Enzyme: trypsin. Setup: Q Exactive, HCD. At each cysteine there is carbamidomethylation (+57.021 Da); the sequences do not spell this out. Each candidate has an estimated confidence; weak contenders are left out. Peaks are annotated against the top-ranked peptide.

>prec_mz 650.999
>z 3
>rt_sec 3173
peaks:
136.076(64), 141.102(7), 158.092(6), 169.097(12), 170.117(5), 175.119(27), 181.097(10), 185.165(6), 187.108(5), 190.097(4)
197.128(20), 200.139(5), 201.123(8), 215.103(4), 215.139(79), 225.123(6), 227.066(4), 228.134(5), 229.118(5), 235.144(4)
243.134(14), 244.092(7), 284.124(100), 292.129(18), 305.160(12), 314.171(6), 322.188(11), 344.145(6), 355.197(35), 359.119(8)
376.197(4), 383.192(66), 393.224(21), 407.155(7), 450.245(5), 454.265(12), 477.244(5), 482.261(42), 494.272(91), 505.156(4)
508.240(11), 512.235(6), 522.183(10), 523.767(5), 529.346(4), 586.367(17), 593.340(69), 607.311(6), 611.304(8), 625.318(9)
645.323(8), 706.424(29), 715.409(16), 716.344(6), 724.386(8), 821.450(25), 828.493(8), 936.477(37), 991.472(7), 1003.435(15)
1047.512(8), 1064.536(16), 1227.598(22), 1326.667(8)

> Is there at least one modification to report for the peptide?
None.

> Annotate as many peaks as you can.
mz,ion
175.119,y1
322.188,y2
393.224,y3
494.272,y4
593.340,y5
706.424,y6
821.450,y7
936.477,y8
1064.536,y9
1227.598,y10
1326.667,y11
243.134,b2
625.318,b6
724.386,b7
158.092,y1-NH3
305.160,y2-NH3
376.197,y3-NH3
477.244,y4-NH3
1047.512,y9-NH3
523.767,y9-H2O 2+
225.123,b2-H2O
508.240,b5-H2O
607.311,b6-H2O
215.139,a2
645.323,p-NH3 3+
141.102,int PA-CO
169.097,int PA
187.108,int DV-CO
201.123,int VT
215.103,int DV
229.118,int DL
244.092,int QD
284.124,int PAD
292.129,int YQ
314.171,int DVV
344.145,int DDL
359.119,int QDD
383.192,int PADV
407.155,int YQD
482.261,int PADVV
522.183,int YQDD
136.076,imm Y

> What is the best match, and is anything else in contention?
EIPADVVYQDDLVTAFR - 99%

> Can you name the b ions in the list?
b2, b6 and b7.

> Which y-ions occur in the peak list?
y1, y2, y3, y4, y5, y6, y7, y8, y9, y10 and y11.

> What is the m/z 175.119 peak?
You are looking at y1 at m/z 175.119, which corresponds to the last residue (R), charge 1+.

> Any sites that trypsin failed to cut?
There are none.